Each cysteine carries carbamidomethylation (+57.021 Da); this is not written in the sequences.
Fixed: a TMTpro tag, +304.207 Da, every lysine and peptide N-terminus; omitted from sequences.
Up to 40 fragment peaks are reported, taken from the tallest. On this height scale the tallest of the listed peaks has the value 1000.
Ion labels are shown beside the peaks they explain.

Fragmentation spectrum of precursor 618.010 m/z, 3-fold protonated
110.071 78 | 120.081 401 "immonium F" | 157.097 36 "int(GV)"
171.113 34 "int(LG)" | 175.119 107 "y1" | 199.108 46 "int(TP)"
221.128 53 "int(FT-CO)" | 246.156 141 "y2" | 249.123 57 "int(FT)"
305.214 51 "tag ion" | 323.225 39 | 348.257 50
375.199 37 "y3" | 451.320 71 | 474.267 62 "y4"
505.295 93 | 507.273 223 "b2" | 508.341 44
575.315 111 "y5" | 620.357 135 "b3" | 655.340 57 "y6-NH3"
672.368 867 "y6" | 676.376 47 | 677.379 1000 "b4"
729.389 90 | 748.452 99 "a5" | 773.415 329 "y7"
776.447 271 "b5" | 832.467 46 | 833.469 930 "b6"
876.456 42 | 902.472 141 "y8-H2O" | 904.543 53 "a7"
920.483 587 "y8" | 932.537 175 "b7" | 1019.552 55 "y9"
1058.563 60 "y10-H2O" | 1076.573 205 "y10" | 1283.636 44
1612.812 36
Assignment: SDLGVGVFTPTVEAR
Conf.: very strong
Mods: only the fixed ones
Formula: C76[13C]7H135N19[15N]2O26
Calculated monoisotopic mass: 1851.0063 Da
Share of listed intensity explained: 90%
Order not shown by the fragments: S1-D2

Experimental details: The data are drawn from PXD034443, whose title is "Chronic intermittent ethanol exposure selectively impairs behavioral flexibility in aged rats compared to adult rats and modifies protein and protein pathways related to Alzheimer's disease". organism=Rattus norvegicus. Enzyme used for proteolysis: trypsin. The peptides were measured on Q Exactive HF.